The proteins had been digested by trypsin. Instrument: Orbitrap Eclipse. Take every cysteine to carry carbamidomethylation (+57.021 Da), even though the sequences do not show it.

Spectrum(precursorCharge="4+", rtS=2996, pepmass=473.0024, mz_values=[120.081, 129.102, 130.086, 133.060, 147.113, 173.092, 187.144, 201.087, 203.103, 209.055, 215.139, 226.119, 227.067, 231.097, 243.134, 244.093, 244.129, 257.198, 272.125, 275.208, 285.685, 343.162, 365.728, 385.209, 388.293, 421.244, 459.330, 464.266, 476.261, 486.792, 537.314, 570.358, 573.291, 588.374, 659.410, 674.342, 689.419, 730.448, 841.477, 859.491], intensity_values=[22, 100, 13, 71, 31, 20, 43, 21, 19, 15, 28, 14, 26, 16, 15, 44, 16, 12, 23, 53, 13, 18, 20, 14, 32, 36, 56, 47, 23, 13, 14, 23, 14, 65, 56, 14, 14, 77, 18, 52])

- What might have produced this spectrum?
  DQTEDKVTLEAAEAIKK - almost certain

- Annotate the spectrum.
  129.102 [y1-H2O], 130.086 [y1-NH3], 147.113 [y1], 173.092 [internal EA-CO], 187.144 [internal TL-CO], 201.087 [internal EA], 203.103 [internal TE-CO], 215.139 [internal TL], 227.067 [b2-NH3], 231.097 [internal TE], 243.134 [internal LE], 244.093 [b2], 244.129 [internal DK], 257.198 [y2-H2O], 272.125 [internal EAA], 275.208 [y2], 285.685 [y5-H2O++], 343.162 [internal AAEA], 365.728 [y7++], 385.209 [internal LEAA], 388.293 [y3], 421.244 [y8-H2O++], 459.330 [y4], 486.792 [y9++], 537.314 [y10++], 570.358 [y5-H2O], 588.374 [y5], 659.410 [y6], 730.448 [y7], 841.477 [y8-H2O], 859.491 [y8]

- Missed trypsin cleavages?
  The number of missed sites is 2: after K6 and K16.